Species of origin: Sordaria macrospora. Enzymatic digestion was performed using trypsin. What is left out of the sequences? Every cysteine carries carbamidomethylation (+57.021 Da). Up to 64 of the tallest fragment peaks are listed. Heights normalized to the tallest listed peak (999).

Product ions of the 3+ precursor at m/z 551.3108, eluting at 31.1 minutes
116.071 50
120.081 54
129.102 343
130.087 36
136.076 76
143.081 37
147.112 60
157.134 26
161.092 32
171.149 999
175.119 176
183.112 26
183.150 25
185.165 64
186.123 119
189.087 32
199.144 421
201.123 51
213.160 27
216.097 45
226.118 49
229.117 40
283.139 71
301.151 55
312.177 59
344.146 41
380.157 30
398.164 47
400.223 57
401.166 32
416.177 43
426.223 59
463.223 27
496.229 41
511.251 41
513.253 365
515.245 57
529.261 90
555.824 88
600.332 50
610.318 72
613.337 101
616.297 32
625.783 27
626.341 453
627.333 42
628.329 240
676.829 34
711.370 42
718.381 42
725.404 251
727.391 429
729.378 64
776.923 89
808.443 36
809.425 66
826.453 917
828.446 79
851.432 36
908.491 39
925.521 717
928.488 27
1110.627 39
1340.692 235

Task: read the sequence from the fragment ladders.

The precursor, m/z 551.3108 with charge state 3+, has neutral mass 1650.911 Da.

y series, read from the C-terminus, beginning at water plus a proton (19.018):
y1 175.119: +156.101 = R
y2 312.177: +137.058 = H
y3 426.223: +114.046 = N
y4 513.253: +87.030 = S
y5 626.341: +113.088 = L/I
y6 725.404: +99.063 = V
y8 925.521: +200.117 = a gap, perhaps L/I + S, or T + V
y10 1110.627: +185.106 = a gap, perhaps G + K
y12 1340.692: +230.065 = a mass that would fit D + D
Intact peptide (MH+) less the final y ion: 311.23 = an unassigned stretch

The b ions, taken from the N-terminus, build up from a proton (1.007):
b2 199.144: +198.137 = a mass that would fit V + V
b? 727.391: +528.247 = an unassigned stretch

From b 199.144, y 1340.692 and the neutral mass: 113.09 = L/I

The steps fix [198.137 Da]L[230.065 Da][185.106 Da][200.117 Da]VLSNHR, where a mass stands for residues that they leave open. Mass does not tell L from I, so L stands for either.

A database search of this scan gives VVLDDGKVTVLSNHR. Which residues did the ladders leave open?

198.137 Da is VV, whose residues add up to 198.137.
230.065 Da is DD, whose residues add up to 230.054.
185.106 Da is GK, whose residues add up to 185.116.
200.117 Da is VT, whose residues add up to 200.116.
The peptide's calculated mass is 1650.905 Da.

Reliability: very strong, 99%
Matched peaks:
175.119  y1
312.177  y2
426.223  y3
513.253  y4
626.341  y5
725.404  y6
925.521  y8
1110.627  y10
555.824  y10^2
613.337  y11^2
1340.692  y12
776.923  y14^2
199.144  b2
727.391  b7
496.229  y4-NH3
908.491  y8-NH3
718.381  y13-H2O^2
171.149  a2
183.112  internal VT-H2O
185.165  internal VL-CO
186.123  internal GK
201.123  internal VT
213.160  internal VL
229.117  internal LD
301.151  internal DGK
344.146  internal LDD
401.166  internal LDDG
416.177  internal DDGK